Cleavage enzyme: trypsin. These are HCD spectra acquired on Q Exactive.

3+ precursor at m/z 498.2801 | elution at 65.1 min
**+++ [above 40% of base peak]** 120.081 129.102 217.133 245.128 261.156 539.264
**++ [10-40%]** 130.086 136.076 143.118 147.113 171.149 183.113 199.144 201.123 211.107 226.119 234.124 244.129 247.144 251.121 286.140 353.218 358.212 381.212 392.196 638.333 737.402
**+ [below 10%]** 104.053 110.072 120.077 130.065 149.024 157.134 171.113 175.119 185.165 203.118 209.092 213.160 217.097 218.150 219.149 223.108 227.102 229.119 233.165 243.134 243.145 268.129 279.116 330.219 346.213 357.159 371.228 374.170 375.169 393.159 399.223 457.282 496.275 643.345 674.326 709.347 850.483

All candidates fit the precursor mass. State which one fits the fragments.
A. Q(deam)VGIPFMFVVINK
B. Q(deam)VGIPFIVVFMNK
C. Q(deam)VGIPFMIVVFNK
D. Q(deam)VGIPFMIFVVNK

B. In terms of matched b and y ions, the counts are 8 for A, 12 for B, 8 for C and 8 for D.

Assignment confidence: secure
Ion assignments: imm M 104.05, imm F 120.08, y1-H2O 129.10, y1-NH3 130.09, internal GI-CO 143.12, y1 147.11, internal GI 171.11, internal VV-CO 171.15, internal IV-CO 185.17, internal VV 199.14, a2 201.12, b2-H2O 211.11, internal IV 213.16, internal PF-CO 217.13, internal VF-CO 219.15, b2 229.12, y2-H2O 243.15, y2-NH3 244.13, internal PF 245.13, internal VF 247.14, internal FM-CO 251.12, y2 261.16, b3-H2O 268.13, internal FM 279.12, b3 286.14, internal VVF 346.21, internal IPF 358.21, a4 371.23, y3-NH3 375.17, b4-H2O 381.21, y3 392.20, internal FMN 393.16, b4 399.22, internal PFIV 457.28, b5 496.28, y4 539.26, y5 638.33, b6 643.35, y6 737.40, y7 850.48